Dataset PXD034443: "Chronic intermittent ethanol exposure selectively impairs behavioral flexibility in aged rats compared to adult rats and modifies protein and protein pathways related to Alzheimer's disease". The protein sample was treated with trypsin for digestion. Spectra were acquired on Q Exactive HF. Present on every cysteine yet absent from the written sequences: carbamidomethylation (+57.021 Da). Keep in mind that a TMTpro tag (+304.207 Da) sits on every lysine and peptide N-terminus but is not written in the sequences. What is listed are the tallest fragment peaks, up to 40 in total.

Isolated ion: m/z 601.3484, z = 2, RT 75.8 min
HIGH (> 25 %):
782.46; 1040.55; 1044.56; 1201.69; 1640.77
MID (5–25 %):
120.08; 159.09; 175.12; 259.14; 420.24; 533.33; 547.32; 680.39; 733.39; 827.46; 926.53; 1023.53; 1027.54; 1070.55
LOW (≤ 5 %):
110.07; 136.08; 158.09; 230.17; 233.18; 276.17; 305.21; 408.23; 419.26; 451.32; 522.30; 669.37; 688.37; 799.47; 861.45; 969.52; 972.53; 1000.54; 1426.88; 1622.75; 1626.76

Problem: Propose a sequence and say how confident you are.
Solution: DLFFVTR - secure

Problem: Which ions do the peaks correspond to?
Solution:
ion	m/z
y1	175.12
y2	276.17
y4	522.30
y5	669.37
y6	782.46
b1	420.24
b2	533.33
b3	680.39
b4	827.46
b5	926.53
y1-NH3	158.09
y2-NH3	259.14
a4	799.47
precursor	1201.69
internal-LFF	408.23
imm. F	120.08
cleaved tag	305.21

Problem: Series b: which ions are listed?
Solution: b1, b2, b3, b4 and b5.

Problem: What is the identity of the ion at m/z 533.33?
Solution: At m/z 533.33 the ion is b2, which denotes the first 2 residues (DL), charge 1+.

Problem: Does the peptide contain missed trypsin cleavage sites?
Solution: Zero missed sites.